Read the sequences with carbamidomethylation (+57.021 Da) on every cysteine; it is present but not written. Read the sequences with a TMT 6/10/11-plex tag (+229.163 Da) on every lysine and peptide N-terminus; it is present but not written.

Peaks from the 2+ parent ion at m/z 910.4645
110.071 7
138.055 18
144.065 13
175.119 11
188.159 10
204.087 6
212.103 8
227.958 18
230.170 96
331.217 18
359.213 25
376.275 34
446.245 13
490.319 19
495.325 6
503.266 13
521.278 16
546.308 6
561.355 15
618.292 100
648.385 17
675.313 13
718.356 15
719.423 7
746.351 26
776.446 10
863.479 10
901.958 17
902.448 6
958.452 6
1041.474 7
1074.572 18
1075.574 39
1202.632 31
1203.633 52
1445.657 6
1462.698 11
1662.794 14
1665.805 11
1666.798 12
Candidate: ESGN(deam)GAPNSGASANK
Estimated probability: 99%
Also possible: nothing close
Theoretical neutral mass: 1818.9114 Da
Bond coverage: 13 of 14
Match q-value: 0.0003
Residues the ladder does not order: P7-N8
Marked peaks: y1 376.275, y2 490.319, y3 561.355, y4 648.385, y5 719.423, y6 776.446, y7 863.479, y9 1074.572, y11 1202.632, b1 359.213, b2 446.245, b3 503.266, b4 618.292, b5 675.313, b6 746.351, a1 331.217, a6 718.356, internal PN 212.103, intact tag 230.170

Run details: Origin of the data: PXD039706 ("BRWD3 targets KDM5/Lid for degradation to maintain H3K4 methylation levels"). Species of origin: Drosophila melanogaster. Sample details: material: embryos; time: 18-24 h after egg laying; extract: anti-HA immunoprecipitation; mixed conditions: BRWD3-HA IP and Oregon-R control IP, 3 replicates each. Digested with trypsin. Instrument: Orbitrap Fusion, HCD.